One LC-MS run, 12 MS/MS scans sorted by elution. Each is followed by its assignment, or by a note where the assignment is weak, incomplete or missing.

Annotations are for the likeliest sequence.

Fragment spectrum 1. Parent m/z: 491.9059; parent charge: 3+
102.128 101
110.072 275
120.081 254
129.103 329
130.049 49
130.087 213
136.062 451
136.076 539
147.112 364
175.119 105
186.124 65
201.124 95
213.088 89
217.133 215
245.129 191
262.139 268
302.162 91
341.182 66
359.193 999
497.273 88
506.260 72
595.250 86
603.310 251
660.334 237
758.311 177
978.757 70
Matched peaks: {"y1": 147.112, "y2": 262.139, "y3": 359.193, "y4": 506.260, "y5": 603.310, "y5^2+": 302.162, "b2": 186.124, "b5": 595.250, "b6": 758.311, "y1-H2O": 129.103, "y1-NH3": 130.087, "y3-H2O": 341.182, "b5-H3PO4": 497.273, "b6-H3PO4": 660.334, "internal PD": 213.088, "internal PF-CO": 217.133, "internal PF": 245.129, "immonium F": 120.081, "immonium Y": 136.076}
Candidate sequences:
#1 KGS[Phospho]IEYIPFPDK [very high]

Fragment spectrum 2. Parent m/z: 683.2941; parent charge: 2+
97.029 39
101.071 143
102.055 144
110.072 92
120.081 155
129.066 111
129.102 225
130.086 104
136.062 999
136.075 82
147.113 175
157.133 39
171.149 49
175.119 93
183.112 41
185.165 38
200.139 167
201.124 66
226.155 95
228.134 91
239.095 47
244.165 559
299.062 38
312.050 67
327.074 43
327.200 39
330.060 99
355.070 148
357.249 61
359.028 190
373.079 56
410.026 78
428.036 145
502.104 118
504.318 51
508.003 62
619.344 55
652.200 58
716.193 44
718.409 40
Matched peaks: {"y1": 147.113, "y2": 244.165, "y3": 357.249, "y4": 504.318, "y5": 619.344, "y6": 718.409, "b2": 129.066, "y1-H2O": 129.102, "y1-NH3": 130.086, "y2-H2O": 226.155, "a2": 101.071, "immonium E": 102.055, "immonium F": 120.081, "immonium Y": 136.075}
Candidate sequences:
#1 GAEY[Phospho]M[Oxidation]VDFLPK [very high]

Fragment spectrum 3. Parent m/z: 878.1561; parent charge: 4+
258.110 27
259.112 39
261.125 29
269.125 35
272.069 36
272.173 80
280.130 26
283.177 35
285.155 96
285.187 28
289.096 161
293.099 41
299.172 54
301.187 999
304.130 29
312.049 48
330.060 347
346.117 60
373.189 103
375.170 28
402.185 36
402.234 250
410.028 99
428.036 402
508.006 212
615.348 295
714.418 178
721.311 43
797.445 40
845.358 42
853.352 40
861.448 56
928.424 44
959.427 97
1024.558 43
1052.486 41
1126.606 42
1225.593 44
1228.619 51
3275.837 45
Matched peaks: {"y3": 301.187, "y4": 402.234, "y7": 615.348, "y8": 714.418, "y9": 861.448, "b3": 373.189, "y3-H2O": 283.177, "y7-H2O^2+": 299.172, "b18-H3PO4^2+": 959.427, "internal EQ": 258.110, "internal C[Carbamidomethyl]Q": 289.096, "internal C[Carbamidomethyl]QG": 346.117, "internal QM[Oxidation]V": 375.170}
Candidate sequences:
#1 VIC[Carbamidomethyl]QGFTGSQGTFHS[Phospho]EQAIAYGTQM[Oxidation]VGGVTPGK [very low]
#2 VIC[Carbamidomethyl]QGFTGS[Phospho]QGTFHSEQAIAYGTQM[Oxidation]VGGVTPGK [very low]
#3 VIC[Carbamidomethyl]QGFT[Phospho]GSQGTFHSEQAIAYGTQM[Oxidation]VGGVTPGK [very low]
#4 VIC[Carbamidomethyl]QGFTGSQGT[Phospho]FHSEQAIAYGTQM[Oxidation]VGGVTPGK [very low]
The fragments leave the site open.

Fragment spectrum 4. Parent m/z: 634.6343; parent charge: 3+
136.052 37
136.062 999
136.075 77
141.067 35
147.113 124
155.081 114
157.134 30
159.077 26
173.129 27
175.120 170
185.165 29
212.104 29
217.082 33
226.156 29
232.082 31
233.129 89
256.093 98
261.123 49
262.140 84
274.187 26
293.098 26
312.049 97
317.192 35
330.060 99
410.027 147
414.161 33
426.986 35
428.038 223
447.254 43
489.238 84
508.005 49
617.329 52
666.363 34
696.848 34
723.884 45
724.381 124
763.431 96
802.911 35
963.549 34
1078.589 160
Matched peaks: {"y1": 147.113, "y2": 262.140, "y6": 763.431, "y8": 963.549, "y9": 1078.589, "y5-H2O": 617.329, "y12-H3PO4^2+": 666.363, "y13-H3PO4^2+": 723.884, "y15-H3PO4^2+": 802.911, "internal PYLD": 489.238, "immonium Y": 136.075}
Candidate sequences:
#1 AGAGTDS[Phospho]AIDSLKPYLDK [high]

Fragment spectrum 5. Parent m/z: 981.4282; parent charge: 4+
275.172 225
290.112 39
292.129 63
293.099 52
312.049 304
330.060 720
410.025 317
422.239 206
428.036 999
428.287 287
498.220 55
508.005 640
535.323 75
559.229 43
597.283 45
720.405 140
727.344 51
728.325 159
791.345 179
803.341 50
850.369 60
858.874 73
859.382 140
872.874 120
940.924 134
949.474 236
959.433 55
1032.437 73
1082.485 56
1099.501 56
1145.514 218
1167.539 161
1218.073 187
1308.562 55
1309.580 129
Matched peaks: {"y3": 275.172, "y4": 422.239, "y5": 535.323, "y7": 720.405, "y10": 949.474, "y12": 1167.539, "b8": 1032.437, "b9": 1145.514, "b10": 1308.562, "b13^2+": 791.345, "b14^2+": 872.874}
Candidate sequences:
#1 TGYSYWHHIYTDGYYQQGYSLGDAM[Oxidation]GGDGQLFAGK [high]

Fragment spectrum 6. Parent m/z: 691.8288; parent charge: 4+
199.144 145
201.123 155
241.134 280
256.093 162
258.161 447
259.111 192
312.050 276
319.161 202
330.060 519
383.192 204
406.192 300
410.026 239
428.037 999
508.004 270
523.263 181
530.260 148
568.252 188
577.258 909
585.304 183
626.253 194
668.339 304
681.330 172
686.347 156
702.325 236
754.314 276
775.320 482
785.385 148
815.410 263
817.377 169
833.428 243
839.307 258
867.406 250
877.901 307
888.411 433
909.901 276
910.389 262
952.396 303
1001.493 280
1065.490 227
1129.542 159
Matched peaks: {"y3": 319.161, "y4": 406.192, "y6": 577.258, "y8": 839.307, "y9": 952.396, "y10": 1065.490, "y18^2+": 909.901, "b5": 585.304, "b6": 686.347, "b7": 833.428, "y8-CH4SO": 775.320, "y9-CH4SO": 888.411, "y10-CH4SO": 1001.493, "y11-CH4SO": 1129.542, "y18-CH4SO^2+": 877.901, "b6-H2O": 668.339, "b7-H2O": 815.410, "a2": 258.161}
Candidate sequences:
#1 WVEGLTFIGESASGHQILM[Oxidation]DGNSGDK [high]

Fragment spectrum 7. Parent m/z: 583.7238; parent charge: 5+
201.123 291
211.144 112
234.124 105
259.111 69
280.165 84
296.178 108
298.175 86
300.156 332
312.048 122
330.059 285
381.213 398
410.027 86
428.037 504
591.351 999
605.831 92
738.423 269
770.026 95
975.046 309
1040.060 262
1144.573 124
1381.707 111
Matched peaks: {"y3": 381.213, "y5": 591.351, "y5^2+": 296.178, "y6": 738.423, "b3": 300.156, "b18^2+": 975.046, "internal IS": 201.123, "internal IP": 211.144, "internal PIS-H2O": 280.165, "internal PIS": 298.175}
Candidate sequences:
#1 IGELVSVHVIPRPHGDLEEVFPISFK [low]

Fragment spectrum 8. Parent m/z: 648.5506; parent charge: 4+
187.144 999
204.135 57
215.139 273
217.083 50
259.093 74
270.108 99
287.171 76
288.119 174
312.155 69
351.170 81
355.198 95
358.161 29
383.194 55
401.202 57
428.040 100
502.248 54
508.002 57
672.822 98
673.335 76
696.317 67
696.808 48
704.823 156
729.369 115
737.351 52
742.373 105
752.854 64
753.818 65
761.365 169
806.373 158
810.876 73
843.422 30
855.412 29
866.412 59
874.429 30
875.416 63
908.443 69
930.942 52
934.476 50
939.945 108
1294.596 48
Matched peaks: {"y2": 204.135, "y3": 351.170, "y6": 737.351, "y13^2+": 753.818, "b2": 215.139, "b4": 401.202, "b5": 502.248, "y3-CH4SO": 287.171, "y7-H3PO4": 806.373, "y8-H3PO4": 934.476, "y12-H3PO4": 1294.596, "y13-H3PO4^2+": 704.823, "y14-H3PO4^2+": 761.365, "y16-H3PO4^2+": 875.416, "y17-H3PO4^2+": 939.945, "b4-H2O": 383.194, "b8-H2O": 855.412, "a2": 187.144, "internal DT": 217.083, "internal EE": 259.093, "internal ADT-H2O": 270.108, "internal ADT": 288.119, "internal EEV": 358.161}
Candidate sequences:
#1 TLADTLEEVLNSSADKS[Phospho]KEEM[Oxidation]GK [high]
#2 TLADTLEEVLNS[Phospho]SADKSKEEM[Oxidation]GK [very low]
#3 TLADTLEEVLNSS[Phospho]ADKSKEEM[Oxidation]GK [very low]
The fragments leave the site open.

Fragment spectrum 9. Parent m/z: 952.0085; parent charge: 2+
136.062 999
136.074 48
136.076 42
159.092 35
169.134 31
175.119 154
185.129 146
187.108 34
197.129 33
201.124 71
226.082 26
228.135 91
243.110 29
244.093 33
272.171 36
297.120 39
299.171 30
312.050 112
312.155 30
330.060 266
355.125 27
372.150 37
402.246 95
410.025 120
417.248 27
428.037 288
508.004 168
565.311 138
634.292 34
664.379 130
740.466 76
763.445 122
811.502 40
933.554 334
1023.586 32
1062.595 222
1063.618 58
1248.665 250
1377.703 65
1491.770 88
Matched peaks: {"y1": 175.119, "y4": 402.246, "y5": 565.311, "y6": 664.379, "y7": 763.445, "y9": 933.554, "y10": 1062.595, "y11": 1248.665, "y12": 1377.703, "y13": 1491.770, "b2": 185.129, "internal GAV": 228.135, "internal AVQ": 299.171, "internal QNE": 372.150, "immonium Y": 136.076, "immonium W": 159.092}
Candidate sequences:
#1 LAVQNEWEGLVVYGAVR [very high]

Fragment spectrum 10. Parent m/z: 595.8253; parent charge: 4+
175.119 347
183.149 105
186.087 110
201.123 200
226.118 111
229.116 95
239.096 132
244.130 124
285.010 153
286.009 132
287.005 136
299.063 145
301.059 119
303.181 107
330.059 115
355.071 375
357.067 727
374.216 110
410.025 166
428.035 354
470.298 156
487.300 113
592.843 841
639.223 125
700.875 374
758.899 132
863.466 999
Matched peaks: {"y1": 175.119, "y2": 303.181, "y3": 374.216, "y4": 487.300, "y10^2+": 592.843, "y12^2+": 700.875, "y15^2+": 863.466, "b2": 186.087, "internal DK": 244.130, "internal LDKI": 470.298}
Candidate sequences:
#1 NALDKIPLDTDLRDAIELAQR [high]

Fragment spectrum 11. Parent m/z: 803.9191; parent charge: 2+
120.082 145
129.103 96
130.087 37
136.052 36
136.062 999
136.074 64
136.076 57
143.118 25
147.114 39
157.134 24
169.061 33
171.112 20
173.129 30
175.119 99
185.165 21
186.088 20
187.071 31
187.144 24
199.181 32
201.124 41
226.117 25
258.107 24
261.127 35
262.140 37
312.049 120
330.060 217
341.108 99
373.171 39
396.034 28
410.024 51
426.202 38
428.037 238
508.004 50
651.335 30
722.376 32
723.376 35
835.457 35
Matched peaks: {"y1": 147.114, "y2": 262.140, "y5": 651.335, "y6": 722.376, "y7": 835.457, "b2": 186.088, "y1-H2O": 129.103, "y1-NH3": 130.087, "y3-H2O": 373.171, "b2-NH3": 169.061, "b4-NH3": 341.108, "immonium F": 120.082}
Candidate sequences:
#1 QGDGLSTIIAFLEDK [high]

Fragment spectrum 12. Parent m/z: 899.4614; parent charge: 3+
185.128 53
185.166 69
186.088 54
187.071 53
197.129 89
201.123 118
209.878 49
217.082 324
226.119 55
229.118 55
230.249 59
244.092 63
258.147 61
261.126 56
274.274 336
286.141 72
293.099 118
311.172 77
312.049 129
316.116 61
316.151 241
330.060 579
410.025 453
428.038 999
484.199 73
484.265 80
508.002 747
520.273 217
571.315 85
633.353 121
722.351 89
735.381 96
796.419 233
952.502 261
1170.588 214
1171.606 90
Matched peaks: {"y5": 520.273, "y6": 633.353, "y7": 796.419, "y9": 952.502, "y14^2+": 735.381, "b2": 217.082, "b3": 316.151, "b11": 1170.588, "internal VEG": 286.141, "internal EEG": 316.116}
Candidate sequences:
#1 SEVVEGVIVEEGSVISMGVYLGQSTK [high]

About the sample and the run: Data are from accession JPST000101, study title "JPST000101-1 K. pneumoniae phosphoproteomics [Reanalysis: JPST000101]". The specimen is from Klebsiella pneumoniae. Phosphoproteomics of bacteria using a phosphopeptide enrichment protocol designed to identify over 1000 phosphopeptides from a single bacterial sample, used to define serine/threonine phosphorylation motifs. Experimental condition: extract: phosphopeptide enrichment. The sample was digested using trypsin. The measurements were made on TripleTOF 5600.